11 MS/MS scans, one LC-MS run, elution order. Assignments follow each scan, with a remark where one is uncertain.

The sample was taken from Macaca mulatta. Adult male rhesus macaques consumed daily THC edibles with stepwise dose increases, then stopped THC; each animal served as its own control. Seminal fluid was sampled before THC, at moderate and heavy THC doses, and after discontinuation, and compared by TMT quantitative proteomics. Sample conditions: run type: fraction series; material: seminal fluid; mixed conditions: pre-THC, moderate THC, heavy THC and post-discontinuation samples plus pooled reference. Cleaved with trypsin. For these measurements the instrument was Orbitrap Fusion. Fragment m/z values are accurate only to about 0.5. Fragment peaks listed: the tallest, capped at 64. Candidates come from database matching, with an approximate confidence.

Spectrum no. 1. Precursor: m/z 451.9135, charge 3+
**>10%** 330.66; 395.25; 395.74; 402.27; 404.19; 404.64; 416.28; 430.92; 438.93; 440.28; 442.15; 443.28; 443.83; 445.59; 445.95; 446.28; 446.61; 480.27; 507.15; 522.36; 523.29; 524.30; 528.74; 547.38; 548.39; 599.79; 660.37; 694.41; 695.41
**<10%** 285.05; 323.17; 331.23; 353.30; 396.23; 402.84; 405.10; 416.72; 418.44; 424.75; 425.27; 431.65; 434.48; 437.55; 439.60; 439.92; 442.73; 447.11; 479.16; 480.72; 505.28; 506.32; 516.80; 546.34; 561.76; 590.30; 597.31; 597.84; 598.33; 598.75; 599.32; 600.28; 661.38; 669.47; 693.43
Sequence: unknown

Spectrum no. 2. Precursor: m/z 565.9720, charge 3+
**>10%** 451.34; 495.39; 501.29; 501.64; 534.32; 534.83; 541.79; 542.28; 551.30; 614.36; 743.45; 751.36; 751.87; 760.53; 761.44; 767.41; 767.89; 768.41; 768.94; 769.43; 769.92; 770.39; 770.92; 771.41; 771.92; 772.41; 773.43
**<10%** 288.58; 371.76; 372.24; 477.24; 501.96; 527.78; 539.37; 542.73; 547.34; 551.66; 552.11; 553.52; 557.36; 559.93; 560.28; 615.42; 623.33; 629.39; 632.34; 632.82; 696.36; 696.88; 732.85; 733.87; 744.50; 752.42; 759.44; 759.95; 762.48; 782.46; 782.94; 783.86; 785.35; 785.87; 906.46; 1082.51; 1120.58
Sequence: no confident match

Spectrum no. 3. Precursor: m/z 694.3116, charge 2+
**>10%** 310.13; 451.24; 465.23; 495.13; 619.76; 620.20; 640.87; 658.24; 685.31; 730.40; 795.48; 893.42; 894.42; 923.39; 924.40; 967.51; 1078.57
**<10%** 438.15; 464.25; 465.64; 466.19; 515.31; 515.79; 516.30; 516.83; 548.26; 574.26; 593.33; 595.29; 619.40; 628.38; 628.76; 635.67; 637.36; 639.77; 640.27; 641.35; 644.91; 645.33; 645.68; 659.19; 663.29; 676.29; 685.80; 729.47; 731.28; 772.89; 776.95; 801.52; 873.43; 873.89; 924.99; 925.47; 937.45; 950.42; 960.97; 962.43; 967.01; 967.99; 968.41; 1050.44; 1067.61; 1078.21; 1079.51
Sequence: none found

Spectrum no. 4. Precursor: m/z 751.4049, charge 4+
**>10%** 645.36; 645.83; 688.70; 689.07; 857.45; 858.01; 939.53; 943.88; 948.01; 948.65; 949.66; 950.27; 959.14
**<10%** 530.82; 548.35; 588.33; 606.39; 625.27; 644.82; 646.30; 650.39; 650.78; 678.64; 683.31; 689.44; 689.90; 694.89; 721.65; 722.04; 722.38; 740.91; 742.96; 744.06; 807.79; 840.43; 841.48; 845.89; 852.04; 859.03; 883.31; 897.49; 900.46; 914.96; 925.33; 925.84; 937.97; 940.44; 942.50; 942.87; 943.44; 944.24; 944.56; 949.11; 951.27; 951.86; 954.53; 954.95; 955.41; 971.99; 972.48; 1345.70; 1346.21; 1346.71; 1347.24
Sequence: (tmtpro)-RLHYGENDVQK(tmtpro)DVSQSSIYR
Probability: 98%
Peak annotations: 645.36 b8²⁺; 689.07 b12³⁺; 943.88 b19³⁺; 939.53 y8; 857.45 y12²⁺ or b4-NH3; 940.44 y8+i; 840.43 y7; 625.27 y5; 971.99 y14²⁺; 841.48 y7+i; 914.96 y13²⁺

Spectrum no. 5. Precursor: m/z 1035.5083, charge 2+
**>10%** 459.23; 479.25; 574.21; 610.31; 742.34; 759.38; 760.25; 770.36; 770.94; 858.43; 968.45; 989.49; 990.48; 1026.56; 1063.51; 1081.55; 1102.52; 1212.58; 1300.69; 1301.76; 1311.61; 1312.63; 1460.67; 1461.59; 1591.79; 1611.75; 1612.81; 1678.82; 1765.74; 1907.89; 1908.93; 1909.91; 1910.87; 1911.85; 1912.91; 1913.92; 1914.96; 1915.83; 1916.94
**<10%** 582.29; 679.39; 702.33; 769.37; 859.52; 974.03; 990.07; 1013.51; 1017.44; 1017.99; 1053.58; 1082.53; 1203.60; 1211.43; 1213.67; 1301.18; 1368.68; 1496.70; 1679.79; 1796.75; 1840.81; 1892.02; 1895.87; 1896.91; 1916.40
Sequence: unknown

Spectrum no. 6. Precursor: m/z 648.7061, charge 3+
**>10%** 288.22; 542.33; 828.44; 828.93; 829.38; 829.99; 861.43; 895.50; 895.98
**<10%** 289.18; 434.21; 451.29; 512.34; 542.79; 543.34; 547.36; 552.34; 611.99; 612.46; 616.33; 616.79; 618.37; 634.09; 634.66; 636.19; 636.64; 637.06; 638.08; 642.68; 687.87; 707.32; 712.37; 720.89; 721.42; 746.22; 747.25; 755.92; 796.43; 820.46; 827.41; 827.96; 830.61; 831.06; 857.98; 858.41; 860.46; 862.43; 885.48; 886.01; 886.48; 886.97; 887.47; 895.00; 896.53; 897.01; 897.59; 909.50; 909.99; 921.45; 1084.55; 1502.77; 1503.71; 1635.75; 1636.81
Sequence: (tmtpro)-EIAQDFK(tmtpro)TDLR
Probability: 95%
Peak annotations: 828.93 b9²⁺; 288.22 y2; 542.33 y6²⁺; 861.43 b5; 862.43 b5+i; 434.21 b1; 885.48 b10²⁺; 755.92 y10²⁺; 618.37 b3; 720.89 b7²⁺; 547.36 b2; 746.22 b4

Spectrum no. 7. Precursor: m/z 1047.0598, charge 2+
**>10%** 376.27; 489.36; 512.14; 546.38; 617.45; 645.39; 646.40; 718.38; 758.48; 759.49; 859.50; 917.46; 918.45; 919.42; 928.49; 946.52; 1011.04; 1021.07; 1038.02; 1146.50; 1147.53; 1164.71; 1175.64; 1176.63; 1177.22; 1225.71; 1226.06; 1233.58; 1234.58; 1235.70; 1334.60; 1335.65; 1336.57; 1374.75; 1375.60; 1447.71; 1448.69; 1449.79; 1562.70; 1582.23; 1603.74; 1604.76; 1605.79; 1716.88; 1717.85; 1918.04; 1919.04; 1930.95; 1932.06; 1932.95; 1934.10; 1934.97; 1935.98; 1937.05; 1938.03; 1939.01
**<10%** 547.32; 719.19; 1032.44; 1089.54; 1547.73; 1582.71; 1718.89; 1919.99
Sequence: no confident match

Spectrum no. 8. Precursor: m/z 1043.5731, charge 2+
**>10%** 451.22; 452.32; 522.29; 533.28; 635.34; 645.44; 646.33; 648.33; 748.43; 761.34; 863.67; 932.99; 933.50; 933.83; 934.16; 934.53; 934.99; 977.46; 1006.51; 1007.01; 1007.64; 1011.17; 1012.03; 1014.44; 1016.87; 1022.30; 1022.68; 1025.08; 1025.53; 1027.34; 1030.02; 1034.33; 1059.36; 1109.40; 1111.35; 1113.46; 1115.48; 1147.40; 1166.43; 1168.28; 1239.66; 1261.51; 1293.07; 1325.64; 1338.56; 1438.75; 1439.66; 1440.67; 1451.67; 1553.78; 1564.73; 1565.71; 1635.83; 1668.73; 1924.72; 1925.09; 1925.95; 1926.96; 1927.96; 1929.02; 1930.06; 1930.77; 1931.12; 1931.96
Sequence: (tmtpro)-LDDLSTC(cam)NDLIAK(tmtpro)
Probability: 98%
Peak annotations: 648.33 b3; 1635.83 b12; 1564.73 b11; 522.29 y2; 748.43 y4; 1438.75 y10; 1338.56 b9; 1553.78 y11; 1325.64 y9; 451.22 y1; 533.28 b2; 1451.67 b10; 1109.40 b7; 761.34 b4; 1565.71 b11+i; 1439.66 y10+i; 1034.33 parent-H2O²⁺; 977.46 y6; 1668.73 y12; 863.67 y5; 635.34 y3

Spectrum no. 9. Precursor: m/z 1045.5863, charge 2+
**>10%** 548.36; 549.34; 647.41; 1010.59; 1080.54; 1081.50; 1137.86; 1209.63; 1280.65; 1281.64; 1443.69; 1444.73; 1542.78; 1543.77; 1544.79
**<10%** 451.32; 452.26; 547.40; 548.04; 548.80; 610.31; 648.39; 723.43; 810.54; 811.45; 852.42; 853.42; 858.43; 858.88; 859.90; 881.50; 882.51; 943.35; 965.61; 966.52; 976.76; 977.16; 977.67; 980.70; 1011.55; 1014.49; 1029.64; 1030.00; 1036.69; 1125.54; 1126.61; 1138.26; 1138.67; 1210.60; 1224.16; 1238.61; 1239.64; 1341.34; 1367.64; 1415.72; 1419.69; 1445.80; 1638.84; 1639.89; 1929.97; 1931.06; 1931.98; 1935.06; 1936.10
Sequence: unidentified

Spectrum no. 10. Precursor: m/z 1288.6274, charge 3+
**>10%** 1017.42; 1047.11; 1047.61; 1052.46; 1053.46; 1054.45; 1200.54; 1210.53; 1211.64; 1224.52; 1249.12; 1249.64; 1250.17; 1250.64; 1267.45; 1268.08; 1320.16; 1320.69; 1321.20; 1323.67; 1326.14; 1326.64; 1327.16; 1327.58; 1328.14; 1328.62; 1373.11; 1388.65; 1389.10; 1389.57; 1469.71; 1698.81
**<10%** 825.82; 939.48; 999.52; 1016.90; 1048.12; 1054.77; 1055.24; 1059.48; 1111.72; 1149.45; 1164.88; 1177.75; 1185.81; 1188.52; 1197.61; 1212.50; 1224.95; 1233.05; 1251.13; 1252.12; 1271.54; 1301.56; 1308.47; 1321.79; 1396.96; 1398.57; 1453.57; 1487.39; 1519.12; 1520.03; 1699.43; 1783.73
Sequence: none found

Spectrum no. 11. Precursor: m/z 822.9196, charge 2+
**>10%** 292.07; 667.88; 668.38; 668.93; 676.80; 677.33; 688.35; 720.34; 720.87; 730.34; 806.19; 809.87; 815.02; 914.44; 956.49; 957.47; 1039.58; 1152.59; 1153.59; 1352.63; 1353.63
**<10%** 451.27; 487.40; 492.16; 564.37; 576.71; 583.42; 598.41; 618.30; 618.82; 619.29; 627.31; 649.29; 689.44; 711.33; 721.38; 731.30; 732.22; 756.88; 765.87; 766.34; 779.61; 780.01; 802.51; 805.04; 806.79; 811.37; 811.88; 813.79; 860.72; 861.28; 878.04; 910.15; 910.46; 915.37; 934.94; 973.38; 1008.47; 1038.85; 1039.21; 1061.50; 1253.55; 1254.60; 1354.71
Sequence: none found